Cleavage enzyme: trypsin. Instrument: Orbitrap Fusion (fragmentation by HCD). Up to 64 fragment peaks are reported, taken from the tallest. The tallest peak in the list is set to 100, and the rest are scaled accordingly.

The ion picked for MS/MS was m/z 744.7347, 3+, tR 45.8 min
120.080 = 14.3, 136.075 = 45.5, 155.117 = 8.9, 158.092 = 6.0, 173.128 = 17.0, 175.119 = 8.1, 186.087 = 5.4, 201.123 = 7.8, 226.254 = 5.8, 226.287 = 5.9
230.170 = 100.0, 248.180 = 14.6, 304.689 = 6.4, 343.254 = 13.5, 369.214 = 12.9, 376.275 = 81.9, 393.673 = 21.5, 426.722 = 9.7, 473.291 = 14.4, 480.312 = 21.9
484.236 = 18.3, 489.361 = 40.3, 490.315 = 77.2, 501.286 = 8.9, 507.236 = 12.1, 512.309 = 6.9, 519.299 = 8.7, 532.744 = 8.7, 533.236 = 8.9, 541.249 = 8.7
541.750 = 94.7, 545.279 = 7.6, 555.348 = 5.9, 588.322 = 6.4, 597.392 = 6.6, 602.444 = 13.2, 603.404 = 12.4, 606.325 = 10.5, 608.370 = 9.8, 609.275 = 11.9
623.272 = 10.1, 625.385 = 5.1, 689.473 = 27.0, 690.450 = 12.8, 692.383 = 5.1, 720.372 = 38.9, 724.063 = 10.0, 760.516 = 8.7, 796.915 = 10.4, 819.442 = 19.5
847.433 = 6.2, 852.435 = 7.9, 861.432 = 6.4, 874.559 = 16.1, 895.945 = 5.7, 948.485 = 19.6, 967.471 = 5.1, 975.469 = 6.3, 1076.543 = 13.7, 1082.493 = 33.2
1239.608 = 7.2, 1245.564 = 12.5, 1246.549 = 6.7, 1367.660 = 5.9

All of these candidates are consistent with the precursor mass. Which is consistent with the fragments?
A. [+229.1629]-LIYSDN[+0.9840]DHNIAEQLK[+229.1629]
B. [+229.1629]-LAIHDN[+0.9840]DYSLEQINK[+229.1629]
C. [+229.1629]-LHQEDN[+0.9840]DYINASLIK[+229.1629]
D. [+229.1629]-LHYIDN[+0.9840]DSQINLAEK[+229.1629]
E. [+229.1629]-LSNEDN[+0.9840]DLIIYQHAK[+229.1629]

Answer: C
Matches (b and y ions) = 3 for A, 4 for B, 19 for C, 3 for D and 2 for E.

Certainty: high
Ion assignments:
- y1, 376.275
- y2, 489.361
- y3, 602.444
- y4, 689.473
- y5, 760.516
- y6, 874.559
- b1, 343.254
- b2, 480.312
- b3, 608.370
- b3++, 304.689
- b4++, 369.214
- b5, 852.435
- b5++, 426.722
- b6, 967.471
- b6++, 484.236
- b7, 1082.493
- b7++, 541.750
- b8, 1245.564
- b8++, 623.272
- b7-H2O++, 532.744
- b7-NH3++, 533.236
- internal NA-CO, 158.092
- internal SL-CO, 173.128
- internal NA, 186.087
- internal SL, 201.123
- imm. Y, 136.075
- intact tag, 230.170